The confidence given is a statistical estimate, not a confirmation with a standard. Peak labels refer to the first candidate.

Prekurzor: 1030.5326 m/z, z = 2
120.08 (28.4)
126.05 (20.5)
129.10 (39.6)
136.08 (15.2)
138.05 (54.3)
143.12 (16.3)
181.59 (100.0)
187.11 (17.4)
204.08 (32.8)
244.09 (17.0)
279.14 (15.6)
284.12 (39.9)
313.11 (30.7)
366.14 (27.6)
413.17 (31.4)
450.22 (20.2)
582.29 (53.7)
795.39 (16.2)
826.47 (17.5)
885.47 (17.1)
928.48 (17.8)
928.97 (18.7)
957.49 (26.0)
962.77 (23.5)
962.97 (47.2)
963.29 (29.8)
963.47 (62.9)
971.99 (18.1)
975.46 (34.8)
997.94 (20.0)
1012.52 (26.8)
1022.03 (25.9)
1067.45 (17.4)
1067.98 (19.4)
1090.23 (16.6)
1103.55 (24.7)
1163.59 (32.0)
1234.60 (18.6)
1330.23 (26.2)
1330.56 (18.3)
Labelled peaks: 450.22: y5, 975.46: y10, 1103.55: y11, 1234.60: y12, 826.47: b8, 957.49: b9, 928.48: b18^2+, 971.99: b19^2+, 187.11: y2-H2O, 582.29: b6-H2O, 963.47: b19-NH3^2+, 143.12: a2, 1022.03: parent-NH3^2+, 284.12: internal PDA, 413.17: internal PDAE
Peptide call: AVDQSVLLMKPDAELSASSV
Confidence: high, 90%
Other possibilities: none in contention
Modified residues: none; Molecular formula: C88H150N22O32S; Calculated mass: 2059.0507 Da; Intensity explained: 37%; Cleavages seen: 6 of 19; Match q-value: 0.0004; Source protein: Alpha-2-macroglobulin (A2M, P01023); Position in protein: 599-618; Precursor neutral mass: 2059.051 Da

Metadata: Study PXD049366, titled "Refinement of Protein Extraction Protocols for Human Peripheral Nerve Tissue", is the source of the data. The sample was obtained from Homo sapiens. Conditions of this sample: material: sural nerve tissue, fresh frozen; extract: RIPA buffer then 8 M urea, Bullet Blender; dose: 10000 µg tissue. The protease used was trypsin. Fragmentation was carried out by HCD, with Orbitrap Eclipse as the instrument.